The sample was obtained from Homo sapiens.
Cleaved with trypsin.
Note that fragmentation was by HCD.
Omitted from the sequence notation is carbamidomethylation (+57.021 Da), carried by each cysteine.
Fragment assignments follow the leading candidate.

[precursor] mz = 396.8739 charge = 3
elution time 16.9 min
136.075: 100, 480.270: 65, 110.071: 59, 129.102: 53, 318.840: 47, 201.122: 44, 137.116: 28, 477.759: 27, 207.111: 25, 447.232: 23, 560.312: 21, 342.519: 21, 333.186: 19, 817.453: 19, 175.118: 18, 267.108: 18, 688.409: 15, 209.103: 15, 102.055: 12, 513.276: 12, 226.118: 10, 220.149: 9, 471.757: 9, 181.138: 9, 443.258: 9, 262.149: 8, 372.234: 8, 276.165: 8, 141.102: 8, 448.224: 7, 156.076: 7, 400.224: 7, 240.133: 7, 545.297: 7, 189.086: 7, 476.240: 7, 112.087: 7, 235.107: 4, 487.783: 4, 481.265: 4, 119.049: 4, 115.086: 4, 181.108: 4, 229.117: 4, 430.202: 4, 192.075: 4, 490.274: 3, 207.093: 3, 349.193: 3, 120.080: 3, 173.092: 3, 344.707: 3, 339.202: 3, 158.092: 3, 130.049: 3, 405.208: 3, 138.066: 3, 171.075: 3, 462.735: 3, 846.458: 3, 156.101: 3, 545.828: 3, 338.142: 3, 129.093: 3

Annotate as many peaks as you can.
102.055 Imm-E, 110.071 Imm-H, 112.087 Imm-R-NH3, 136.075 Imm-Y, 158.092 y1-NH3, 175.118 y1, 181.108 int AH-CO, 207.111 a2, 209.103 int AH, 235.107 b2, 262.149 y2, 267.108 int HE, 318.840 y8^3, 333.186 y3, 338.142 int AHE, 342.519 y9^3, 344.707 y6^2, 400.224 y7-H2O^2, 430.202 y4-NH3, 447.232 y4, 477.759 y8^2, 513.276 y9^2, 560.312 y5, 688.409 y6, 817.453 y7

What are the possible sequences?
YAHEKLNASR, probability 0.99